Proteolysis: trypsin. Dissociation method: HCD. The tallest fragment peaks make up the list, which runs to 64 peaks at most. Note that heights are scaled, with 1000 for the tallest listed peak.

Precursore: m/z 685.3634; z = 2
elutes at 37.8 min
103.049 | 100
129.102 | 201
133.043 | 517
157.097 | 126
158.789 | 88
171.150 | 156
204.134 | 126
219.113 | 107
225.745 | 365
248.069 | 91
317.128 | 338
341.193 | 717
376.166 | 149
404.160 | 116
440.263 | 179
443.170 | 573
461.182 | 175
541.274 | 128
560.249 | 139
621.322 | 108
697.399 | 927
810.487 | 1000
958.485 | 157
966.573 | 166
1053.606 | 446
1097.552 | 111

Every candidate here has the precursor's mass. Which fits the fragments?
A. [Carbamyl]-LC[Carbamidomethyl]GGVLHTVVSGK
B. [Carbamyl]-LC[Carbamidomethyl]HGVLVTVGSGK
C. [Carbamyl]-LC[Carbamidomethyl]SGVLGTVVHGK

Best fit: C

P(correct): 90%
What each peak is: a1 129.102; C(cam) immonium 133.043; b1 157.097; y2 204.134; internal-C[Carbamidomethyl]S 248.069; b2 317.128; y3 341.193; a3 376.166; b3 404.160; y4 440.263; b4-H2O 443.170; b4 461.182; b5 560.249; y7 697.399; y8 810.487; y10 966.573; y11 1053.606